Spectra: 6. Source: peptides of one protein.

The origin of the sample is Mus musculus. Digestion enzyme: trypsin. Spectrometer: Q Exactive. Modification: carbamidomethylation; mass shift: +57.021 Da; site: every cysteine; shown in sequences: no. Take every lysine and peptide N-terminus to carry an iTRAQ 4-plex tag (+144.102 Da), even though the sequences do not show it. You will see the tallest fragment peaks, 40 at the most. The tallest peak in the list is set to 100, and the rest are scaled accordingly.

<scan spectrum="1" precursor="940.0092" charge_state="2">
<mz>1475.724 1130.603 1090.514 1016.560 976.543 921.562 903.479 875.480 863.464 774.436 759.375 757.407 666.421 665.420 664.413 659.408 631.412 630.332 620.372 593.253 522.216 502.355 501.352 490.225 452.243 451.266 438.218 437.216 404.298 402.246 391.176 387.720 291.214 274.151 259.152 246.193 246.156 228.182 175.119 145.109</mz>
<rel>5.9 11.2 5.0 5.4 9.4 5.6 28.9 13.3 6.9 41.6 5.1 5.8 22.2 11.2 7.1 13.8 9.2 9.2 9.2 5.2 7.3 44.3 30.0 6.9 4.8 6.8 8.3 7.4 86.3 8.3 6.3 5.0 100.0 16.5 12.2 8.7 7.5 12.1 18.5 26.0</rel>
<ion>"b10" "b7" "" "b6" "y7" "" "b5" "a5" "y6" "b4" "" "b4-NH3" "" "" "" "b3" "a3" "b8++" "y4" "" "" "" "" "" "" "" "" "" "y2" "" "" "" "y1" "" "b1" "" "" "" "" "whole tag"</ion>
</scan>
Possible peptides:
#1 NQKDEINETDLK - 99%

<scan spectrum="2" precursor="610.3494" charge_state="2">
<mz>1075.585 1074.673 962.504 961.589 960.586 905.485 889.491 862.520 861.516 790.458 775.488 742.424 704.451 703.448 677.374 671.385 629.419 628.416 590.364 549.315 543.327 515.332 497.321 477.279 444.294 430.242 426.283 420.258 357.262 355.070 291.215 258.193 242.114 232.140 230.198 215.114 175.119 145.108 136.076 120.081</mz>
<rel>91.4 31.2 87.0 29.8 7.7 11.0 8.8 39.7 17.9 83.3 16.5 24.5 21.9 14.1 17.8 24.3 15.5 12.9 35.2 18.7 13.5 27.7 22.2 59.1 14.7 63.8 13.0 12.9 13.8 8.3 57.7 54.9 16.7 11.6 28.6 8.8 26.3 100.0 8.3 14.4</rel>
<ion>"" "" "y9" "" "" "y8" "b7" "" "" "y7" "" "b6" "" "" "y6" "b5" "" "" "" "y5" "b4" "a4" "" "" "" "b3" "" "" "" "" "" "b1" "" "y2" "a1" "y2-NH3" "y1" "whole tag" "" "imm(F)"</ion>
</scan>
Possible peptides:
#1 IGDLQAFVGR - 99%

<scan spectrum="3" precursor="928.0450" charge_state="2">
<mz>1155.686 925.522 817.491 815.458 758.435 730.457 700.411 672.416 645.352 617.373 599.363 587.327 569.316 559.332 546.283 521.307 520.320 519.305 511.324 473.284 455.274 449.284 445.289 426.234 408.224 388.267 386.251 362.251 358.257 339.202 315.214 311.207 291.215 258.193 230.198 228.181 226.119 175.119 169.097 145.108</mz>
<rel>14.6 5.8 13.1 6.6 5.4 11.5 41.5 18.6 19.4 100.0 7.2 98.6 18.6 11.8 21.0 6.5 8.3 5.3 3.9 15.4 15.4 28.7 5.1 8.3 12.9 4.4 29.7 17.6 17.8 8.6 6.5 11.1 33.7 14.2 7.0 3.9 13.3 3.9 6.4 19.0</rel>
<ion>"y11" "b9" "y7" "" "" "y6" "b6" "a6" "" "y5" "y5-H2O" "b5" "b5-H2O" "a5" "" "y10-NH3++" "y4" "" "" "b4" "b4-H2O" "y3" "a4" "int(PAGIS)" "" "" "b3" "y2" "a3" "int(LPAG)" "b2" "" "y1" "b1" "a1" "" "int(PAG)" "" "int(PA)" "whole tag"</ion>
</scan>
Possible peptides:
#1 LGASNLPAGISLPASAK - 99%

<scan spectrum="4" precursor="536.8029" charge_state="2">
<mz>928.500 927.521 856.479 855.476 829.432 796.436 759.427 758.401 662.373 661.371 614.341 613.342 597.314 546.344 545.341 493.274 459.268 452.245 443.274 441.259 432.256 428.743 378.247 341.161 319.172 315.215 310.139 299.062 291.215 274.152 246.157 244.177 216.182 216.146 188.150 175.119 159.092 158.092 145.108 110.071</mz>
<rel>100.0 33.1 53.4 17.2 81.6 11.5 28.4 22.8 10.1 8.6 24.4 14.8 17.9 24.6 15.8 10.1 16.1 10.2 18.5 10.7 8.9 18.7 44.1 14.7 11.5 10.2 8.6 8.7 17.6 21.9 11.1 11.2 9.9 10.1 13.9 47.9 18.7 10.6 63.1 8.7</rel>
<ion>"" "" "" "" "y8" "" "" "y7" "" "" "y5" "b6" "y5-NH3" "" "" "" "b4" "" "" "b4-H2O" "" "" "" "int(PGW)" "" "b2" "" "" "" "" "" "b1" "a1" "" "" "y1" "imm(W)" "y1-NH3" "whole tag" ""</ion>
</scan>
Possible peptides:
#1 VAGSPGWVR - 99%

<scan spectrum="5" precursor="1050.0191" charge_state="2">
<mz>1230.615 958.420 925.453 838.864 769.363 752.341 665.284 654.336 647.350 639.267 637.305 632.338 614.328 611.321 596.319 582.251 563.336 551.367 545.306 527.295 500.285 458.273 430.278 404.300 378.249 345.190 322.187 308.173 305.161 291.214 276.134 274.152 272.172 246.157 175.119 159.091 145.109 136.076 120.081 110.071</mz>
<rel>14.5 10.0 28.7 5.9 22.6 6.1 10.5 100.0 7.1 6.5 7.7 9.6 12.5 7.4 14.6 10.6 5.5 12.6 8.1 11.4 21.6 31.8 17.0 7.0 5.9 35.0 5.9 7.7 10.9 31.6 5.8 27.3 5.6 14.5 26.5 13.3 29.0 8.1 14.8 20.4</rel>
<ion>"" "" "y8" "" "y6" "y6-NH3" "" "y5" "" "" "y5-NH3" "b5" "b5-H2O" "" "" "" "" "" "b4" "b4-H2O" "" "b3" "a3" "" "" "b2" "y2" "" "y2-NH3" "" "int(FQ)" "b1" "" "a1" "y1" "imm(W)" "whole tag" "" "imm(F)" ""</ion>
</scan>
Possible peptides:
#1 EALSSWLQDGVDGFQFR - 99%

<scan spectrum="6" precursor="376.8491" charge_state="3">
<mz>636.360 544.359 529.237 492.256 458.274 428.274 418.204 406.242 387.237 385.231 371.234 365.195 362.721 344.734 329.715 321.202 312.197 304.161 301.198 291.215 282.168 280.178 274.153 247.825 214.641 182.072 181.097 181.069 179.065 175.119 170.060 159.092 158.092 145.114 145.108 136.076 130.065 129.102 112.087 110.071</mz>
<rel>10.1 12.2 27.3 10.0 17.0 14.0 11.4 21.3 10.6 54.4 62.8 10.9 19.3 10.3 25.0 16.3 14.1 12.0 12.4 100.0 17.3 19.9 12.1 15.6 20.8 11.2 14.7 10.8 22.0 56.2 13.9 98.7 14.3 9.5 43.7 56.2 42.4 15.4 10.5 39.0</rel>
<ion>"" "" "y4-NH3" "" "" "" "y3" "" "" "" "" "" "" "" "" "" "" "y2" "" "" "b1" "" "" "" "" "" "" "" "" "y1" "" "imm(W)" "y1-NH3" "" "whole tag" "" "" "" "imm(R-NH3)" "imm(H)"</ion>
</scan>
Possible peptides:
#1 HWDQNER - 98%

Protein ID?
Amino acid transporter heavy chain SLC3A2 (Slc3a2, P10852).

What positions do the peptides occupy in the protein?
VAGSPGWVR (65-73), IGDLQAFVGR (120-129), NQKDEINETDLK (160-171), EALSSWLQDGVDGFQFR (226-242), HWDQNER (449-455), LGASNLPAGISLPASAK (471-487).

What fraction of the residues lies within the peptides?
Residues covered: 72; residues in the protein: 526; coverage: 14%.